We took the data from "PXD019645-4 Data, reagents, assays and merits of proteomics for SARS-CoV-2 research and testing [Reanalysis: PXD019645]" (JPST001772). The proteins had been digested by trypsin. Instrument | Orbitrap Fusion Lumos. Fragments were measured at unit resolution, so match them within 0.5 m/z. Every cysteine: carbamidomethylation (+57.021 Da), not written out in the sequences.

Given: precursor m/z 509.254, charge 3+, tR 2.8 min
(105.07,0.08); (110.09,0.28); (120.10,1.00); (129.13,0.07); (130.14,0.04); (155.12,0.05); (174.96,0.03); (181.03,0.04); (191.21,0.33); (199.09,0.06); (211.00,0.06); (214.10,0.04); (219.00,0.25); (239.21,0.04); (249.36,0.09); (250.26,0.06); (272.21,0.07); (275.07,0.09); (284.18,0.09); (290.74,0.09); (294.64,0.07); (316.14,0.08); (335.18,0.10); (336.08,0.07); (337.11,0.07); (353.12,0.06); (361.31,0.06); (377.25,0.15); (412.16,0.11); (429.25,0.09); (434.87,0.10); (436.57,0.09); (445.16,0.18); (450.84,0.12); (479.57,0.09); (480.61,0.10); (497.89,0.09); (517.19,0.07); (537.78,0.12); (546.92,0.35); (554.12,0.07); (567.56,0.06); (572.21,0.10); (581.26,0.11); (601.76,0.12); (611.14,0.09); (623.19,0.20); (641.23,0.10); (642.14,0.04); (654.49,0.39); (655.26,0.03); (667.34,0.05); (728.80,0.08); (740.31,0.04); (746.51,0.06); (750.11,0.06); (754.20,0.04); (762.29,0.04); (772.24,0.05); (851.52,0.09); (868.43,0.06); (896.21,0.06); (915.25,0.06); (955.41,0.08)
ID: AFSQHSNLTQHQK (almost certain, 99%)
Cleavages seen: 9 of 12
Precursor neutral mass: 1524.740 Da
Order taken from the database: A1-F2, T9-Q10, Q12-K13
Annotation: y2 at 275.07, y3 at 412.16, y5 at 641.23, y7 at 868.43, y7^2+ at 434.87, y8 at 955.41, y9^2+ at 546.92, y10^2+ at 611.14, y11^2+ at 654.49, y11^3+ at 436.57, b2 at 219.00, b7 at 772.24, y5-18 at 623.19, y9-18^2+ at 537.78, y10-18^2+ at 601.76, b5-17 at 554.12, a2 at 191.21, immonium H at 110.09, immonium F at 120.10, y5 isotope at 642.14